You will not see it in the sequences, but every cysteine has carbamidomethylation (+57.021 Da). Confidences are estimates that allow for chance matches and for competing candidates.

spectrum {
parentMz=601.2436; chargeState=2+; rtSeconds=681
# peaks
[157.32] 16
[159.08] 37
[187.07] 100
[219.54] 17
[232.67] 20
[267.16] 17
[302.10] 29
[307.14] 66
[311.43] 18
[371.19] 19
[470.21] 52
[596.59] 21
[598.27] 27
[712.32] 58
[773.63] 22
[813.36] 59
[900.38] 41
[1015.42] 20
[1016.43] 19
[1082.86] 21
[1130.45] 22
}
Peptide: ADDSTNQYCK (99%)
Modified residues: only the fixed ones; Calculated mass: 1200.4717 Da; Precursor error: +0.8 ppm; Matched intensity: 73%; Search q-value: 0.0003; Observed mass: 1200.473 Da
Annotation:
159.08  a2+
187.07  b2+
302.10  b3+
307.14  y2+
470.21  y3+
598.27  y4+
712.32  y5+
813.36  y6+
900.38  y7+
1015.42  y8+
1130.45  y9+

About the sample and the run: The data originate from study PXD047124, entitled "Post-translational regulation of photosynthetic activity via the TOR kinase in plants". Species: Nicotiana benthamiana. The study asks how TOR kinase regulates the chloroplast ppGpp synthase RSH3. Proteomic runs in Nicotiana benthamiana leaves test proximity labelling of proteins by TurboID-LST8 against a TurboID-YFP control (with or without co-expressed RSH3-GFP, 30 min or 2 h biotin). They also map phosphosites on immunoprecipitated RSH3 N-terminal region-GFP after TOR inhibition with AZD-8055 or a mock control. Recorded for this sample: material: leaf; treatment: biotin labelling; time: 30 min; extract: streptavidin enrichment of biotinylated proteins. Digestion: trypsin. Setup: Q Exactive, HCD.